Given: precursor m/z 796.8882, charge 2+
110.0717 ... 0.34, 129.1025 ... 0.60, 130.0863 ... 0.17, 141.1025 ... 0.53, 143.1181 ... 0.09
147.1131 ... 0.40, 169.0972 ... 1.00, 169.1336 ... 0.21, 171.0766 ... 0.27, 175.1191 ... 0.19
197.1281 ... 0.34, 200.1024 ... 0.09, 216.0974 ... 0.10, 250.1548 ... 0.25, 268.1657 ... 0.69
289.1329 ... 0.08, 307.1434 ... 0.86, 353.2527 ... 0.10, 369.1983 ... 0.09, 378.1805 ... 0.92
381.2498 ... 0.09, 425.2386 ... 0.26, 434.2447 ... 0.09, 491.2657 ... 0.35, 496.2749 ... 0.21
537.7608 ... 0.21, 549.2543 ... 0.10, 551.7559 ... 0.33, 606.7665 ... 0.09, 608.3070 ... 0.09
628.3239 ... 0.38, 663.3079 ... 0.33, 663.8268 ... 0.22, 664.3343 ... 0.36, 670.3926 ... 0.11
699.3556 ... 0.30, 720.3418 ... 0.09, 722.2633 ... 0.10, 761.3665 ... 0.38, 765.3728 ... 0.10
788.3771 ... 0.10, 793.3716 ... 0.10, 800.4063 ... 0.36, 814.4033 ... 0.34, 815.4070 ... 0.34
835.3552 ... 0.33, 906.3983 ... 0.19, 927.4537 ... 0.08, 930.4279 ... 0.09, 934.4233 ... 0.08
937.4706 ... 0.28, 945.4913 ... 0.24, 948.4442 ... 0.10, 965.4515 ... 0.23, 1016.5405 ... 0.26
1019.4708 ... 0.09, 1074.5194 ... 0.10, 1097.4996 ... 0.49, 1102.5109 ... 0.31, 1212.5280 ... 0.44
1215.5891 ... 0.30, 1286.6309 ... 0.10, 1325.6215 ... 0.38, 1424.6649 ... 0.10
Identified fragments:
  110.0717 immonium H
  129.1025 y1-H2O
  130.0863 y1-NH3
  141.1025 a2
  147.1131 y1
  169.0972 b2
  169.1336 int PV-CO
  197.1281 int PV
  250.1548 b3-H2O
  268.1657 b3
  289.1329 y2-H2O
  307.1434 y2
  353.2527 a4
  378.1805 y3
  381.2498 b4
  425.2386 int PVLD
  491.2657 y4
  496.2749 b5
  549.2543 y9++
  551.7559 b10++
  606.7665 y10++
  608.3070 b11++
  628.3239 y5
  663.3079 y11++
  699.3556 y6
  761.3665 y13++
  765.3728 a7
  788.3771 precursor-NH3++
  793.3716 b7
  800.4063 y7
  937.4706 y8
  965.4515 b9
  1074.5194 a10
  1097.4996 y9
  1102.5109 b10
  1212.5280 y10
  1215.5891 b11
  1286.6309 b12
  1325.6215 y11
  1424.6649 y12
Top candidate: APVLDC[+57.0215]HTAHIAC[+57.0215]K (confidence 99%)
Mods: carbamidomethylation on C6 and carbamidomethylation on C13
Calculated monoisotopic mass: 1591.7599 Da
Bonds covered: 13 of 13
Observed mass: 1591.762 Da

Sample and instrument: Sample species: Homo sapiens. Conditions of this sample: material: colon mucosa biopsy (sigmoid); clinical group: healthy control; method: nanoLC C18, Q Exactive Plus, positive DDA, label-free. Fragmentation was done with HCD.